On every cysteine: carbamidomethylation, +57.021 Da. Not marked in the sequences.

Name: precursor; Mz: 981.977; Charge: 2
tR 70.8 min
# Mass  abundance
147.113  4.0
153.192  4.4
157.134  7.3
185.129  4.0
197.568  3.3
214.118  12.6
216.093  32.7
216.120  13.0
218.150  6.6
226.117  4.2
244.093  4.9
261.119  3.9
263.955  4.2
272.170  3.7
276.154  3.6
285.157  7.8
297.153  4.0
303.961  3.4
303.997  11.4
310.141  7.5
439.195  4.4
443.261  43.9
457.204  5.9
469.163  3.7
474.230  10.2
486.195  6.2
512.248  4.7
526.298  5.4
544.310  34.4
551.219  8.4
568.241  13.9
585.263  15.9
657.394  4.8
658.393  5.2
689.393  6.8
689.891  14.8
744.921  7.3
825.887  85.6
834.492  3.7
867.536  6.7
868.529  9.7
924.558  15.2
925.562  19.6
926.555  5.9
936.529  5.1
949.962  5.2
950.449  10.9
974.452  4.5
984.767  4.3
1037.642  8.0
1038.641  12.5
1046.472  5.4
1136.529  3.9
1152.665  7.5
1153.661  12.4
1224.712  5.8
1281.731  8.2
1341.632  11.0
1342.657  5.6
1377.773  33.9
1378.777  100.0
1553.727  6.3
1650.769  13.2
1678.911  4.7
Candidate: ALQPPDPQAAFSYEETAK [90%]
Mods: none | Formula: C88H131N21O30 | Monoisotopic mass: 1961.9371 Da | Backbone bonds with an ion: 7 of 17 | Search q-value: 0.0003 | Taxon: Bos taurus | Stretches of unproven order: A1-L2, P5-D6, P7-A10, F11-T16
What each peak is:
| m/z | ion |
|---|---|
| 147.113 | y1 |
| 218.150 | y2 |
| 974.452 | y8 |
| 1341.632 | y12 |
| 1553.727 | y14 |
| 1650.769 | y15 |
| 825.887 | y15++ |
| 185.129 | b2 |
| 157.134 | a2 |

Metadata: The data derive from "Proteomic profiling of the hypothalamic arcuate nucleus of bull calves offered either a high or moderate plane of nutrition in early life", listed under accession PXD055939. The sample material stems from Bos taurus. The sample: material: hypothalamic arcuate nucleus. The proteins were cleaved with trypsin. Note that the data were acquired on Q Exactive HF with HCD fragmentation.